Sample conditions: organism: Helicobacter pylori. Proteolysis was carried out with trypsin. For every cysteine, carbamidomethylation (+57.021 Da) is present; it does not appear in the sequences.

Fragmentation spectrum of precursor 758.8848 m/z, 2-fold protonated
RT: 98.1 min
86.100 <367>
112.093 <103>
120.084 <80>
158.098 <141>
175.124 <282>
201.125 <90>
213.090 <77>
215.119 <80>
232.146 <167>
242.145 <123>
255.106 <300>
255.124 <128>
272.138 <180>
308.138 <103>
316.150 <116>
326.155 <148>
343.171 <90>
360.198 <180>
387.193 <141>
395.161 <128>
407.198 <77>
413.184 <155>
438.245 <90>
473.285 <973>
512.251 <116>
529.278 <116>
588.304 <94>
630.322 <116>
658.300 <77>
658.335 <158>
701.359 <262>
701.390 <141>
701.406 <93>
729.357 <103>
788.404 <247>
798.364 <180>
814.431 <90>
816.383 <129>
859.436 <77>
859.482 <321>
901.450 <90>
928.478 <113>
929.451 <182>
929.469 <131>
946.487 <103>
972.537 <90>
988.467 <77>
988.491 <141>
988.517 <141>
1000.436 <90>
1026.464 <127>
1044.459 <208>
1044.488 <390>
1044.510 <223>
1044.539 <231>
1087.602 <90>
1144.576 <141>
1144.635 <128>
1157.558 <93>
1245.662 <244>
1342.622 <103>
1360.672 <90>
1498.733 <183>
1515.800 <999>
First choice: DRTGVEASLDIQGR
ID confidence: high, 99%
Other possibilities: none found
Modified residues: none
Mass error: -6.0 ppm
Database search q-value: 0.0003
From protein: Flagellin B (flaB, Q07911)
Taxon: Helicobacter pylori
Order taken from the database: D1-R2, G4-V5, E6-A7, Q12-R14
Peaks accounted for: y4 473.285; b10 1044.488; b2-NH3 255.106; a7 701.359; y12 1245.662; b2 272.138; y3 360.198; b8-H2O 798.364; b4-NH3 413.184; y6 701.390; y9 988.517; y11 1144.576; b9 929.469; b8 816.383; int SLD 316.150; b5-NH3 512.251; b5 529.278; b7 729.357; y5 588.304; b11 1157.558; y3-NH3 343.171